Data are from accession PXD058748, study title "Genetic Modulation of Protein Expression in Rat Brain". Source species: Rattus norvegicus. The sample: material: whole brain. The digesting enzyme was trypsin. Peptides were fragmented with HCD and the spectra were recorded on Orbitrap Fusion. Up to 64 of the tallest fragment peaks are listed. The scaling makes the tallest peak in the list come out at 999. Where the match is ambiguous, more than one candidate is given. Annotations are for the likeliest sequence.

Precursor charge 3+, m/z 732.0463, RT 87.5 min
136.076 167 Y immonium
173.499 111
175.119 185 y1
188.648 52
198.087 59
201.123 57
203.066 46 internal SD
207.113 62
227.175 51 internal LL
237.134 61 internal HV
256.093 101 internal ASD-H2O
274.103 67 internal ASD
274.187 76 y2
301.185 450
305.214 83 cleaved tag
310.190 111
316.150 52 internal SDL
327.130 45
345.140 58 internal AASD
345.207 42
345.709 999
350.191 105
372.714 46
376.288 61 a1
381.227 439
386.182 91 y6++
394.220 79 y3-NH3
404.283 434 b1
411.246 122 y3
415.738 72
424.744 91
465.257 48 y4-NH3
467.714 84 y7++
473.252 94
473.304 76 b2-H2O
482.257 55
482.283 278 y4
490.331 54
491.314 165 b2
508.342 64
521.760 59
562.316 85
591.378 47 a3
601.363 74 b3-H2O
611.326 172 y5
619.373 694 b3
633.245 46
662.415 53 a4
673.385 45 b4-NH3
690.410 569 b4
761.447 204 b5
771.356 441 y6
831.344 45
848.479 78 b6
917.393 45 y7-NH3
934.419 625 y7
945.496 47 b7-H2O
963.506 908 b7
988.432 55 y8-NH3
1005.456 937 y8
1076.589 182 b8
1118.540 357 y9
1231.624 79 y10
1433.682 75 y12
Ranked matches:
* [TMTpro]-VSQAASDLLAYC[Carbamidomethyl]EAHVR (99%)
Modified residues: a TMTpro tag on the N-terminus and carbamidomethylation on C12
Molecular formula: C88[13C]7H153N25[15N]2O30S
Monoisotopic mass: 2193.1173 Da
Precursor mass error: -0.1 ppm
Explained intensity: 71%
Bond coverage: 16 of 16
Stretches of unproven order: none